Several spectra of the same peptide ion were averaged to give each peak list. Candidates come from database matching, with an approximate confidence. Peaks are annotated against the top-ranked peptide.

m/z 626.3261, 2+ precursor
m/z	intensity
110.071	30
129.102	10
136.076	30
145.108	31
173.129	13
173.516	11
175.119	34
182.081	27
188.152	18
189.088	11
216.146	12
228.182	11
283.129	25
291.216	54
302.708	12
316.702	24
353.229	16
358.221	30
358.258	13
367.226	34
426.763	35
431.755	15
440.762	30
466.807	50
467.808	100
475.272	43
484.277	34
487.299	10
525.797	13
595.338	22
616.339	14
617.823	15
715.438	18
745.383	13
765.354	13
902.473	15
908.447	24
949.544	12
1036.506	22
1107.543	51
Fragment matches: 175.119 y1 +R; 487.299 y4 +IAQ; 616.339 y5 +E; 745.383 y6 +E; 908.447 y7 +Y; 1036.506 y8 +Q; 216.146 b1 +[+144.1021]-A; 765.354 b5; 188.152 a1; 136.076 Imm-Y; 145.108 cleaved tag
Leading candidate: [+144.1021]-AQYEEIAQR, probability 0.99
Mods: an iTRAQ 4-plex tag on the N-terminus
Calculated monoisotopic mass: 1250.6377 Da
Explained intensity: 22%
Bonds covered: 6 of 8
Stretches of unproven order: I6-Q8

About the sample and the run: The sample originates from Plasmodium falciparum. The experiment used HCD for fragmentation.